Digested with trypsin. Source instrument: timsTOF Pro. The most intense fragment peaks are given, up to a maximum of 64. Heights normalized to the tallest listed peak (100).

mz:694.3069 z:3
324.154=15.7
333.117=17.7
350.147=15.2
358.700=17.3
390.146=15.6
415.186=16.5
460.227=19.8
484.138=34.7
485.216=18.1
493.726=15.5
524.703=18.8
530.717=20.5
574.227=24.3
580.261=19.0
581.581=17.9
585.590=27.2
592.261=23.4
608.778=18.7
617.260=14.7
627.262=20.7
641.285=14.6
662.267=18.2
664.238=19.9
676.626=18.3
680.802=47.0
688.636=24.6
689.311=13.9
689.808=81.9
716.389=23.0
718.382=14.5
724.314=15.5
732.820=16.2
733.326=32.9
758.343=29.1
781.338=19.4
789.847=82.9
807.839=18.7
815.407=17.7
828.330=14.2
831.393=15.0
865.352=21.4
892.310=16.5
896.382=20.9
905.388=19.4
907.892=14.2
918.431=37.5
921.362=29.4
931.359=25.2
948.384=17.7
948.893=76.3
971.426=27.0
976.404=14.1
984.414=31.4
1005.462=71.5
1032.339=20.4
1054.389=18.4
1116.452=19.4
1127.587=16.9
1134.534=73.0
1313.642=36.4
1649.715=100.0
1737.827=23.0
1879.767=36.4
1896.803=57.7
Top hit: LASC(cam)ANSPM(ox)QSSDFSIGHR
Posterior probability: 99%
PTMs: carbamidomethylation on C4 and oxidation on M9 | Calculated monoisotopic mass: 2079.9102 Da | Error: -5.5 ppm | Bonds covered: 12 of 18 | Neutral mass: 2079.899 Da | Order taken from the database: P8-M9, F14-R19
What each peak is:
* 358.700 = y(6)++
* 485.216 = b(5)-H2O+
* 617.260 = b(6)+
* 680.802 = y(12)-NH3++
* 688.636 = precursor-NH3+++
* 689.311 = y(12)++
* 716.389 = y(6)+
* 724.314 = y(13)-NH3++
* 732.820 = y(13)++
* 781.338 = y(14)-NH3++
* 789.847 = y(14)++
* 831.393 = y(7)+
* 896.382 = y(16)-H2O++
* 905.388 = y(16)++
* 918.431 = y(8)+
* 931.359 = b(9)-NH3+
* 948.384 = b(9)+
* 948.893 = y(17)++
* 984.414 = y(18)++
* 1005.462 = y(9)+
* 1649.715 = y(15)+
* 1879.767 = y(17)-NH3+
* 1896.803 = y(17)+